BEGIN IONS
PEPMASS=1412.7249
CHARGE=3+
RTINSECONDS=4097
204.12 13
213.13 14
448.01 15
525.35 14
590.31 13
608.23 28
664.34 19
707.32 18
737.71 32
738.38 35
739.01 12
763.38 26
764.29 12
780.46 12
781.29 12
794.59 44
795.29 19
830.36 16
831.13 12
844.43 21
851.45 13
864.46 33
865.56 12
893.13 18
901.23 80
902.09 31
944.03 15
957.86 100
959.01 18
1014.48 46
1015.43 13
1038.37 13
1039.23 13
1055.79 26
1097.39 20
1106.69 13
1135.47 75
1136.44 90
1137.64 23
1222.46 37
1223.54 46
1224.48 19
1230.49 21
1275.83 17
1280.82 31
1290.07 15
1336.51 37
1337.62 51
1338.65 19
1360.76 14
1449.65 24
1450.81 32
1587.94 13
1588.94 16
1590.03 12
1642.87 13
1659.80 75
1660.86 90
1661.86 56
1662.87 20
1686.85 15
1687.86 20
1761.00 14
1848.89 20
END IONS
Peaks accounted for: y4 608.23; y5 707.32; y8 1038.37; y9 1135.47; y10 1222.46; y11 1336.51; y12 1449.65; y14 1659.80; y14²⁺ 830.36; y15 1761.00; y22²⁺ 1275.83; b2 213.13; b6 664.34; b7 763.38; b8 864.46; b11 1223.54; b12 1360.76; b14²⁺ 794.59; b15 1686.85; b15²⁺ 844.43; b16²⁺ 901.23; b17²⁺ 957.86; b18²⁺ 1014.48; b24²⁺ 1337.62; b26²⁺ 1450.81; b13²⁺ or b20-H2O³⁺ 737.71; b7 M+1 764.29; b8 M+1 865.56; b11 M+1 1224.48; y14 M+1 1660.86
Assignment: VLISNHVTPFDHNIVNLLTTC[Carbamidomethyl]STPLLNSPPSFVC[Carbamidomethyl]WSR
Confidence: 90%
Elemental formula: C190H295N51O55S2; Theoretical neutral mass: 4235.1296 Da; Mass error: +5.5 ppm; Backbone bonds with an ion: 21 of 36; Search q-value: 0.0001; Protein: Lipid droplet-regulating VLDL assembly factor AUP1 (AUP1, Q9Y679); Protein positions: 91-127; Protein's organism: Homo sapiens; Precursor neutral mass: 4235.153 Da; Order not shown by the fragments: V1-L2, I3-H6, P9-D11, N13-I14, T19-S22, P30-F32, C34-R37

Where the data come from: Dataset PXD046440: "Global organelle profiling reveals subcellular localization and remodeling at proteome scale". Species listed for the study: Homo sapiens and Human coronavirus OC43. The study maps the subcellular location of human proteins by immuno-capture of organelles and subcellular structures from HEK293 cells carrying CRISPR-introduced endogenous tags, followed by mass spectrometry. It also profiles how protein localization changes after infection with coronavirus OC43. A centrifugation-based nuclear/organelle/cytosol fractionation complements the immunoprecipitations. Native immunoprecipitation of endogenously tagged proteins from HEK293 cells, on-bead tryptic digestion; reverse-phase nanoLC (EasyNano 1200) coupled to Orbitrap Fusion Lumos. The sample: strain: HEK293; material: cells. Digestion protease: trypsin. Precursors were fragmented using HCD; instrument: Orbitrap Fusion Lumos. MS2 resolution: low (0.5 m/z tolerance).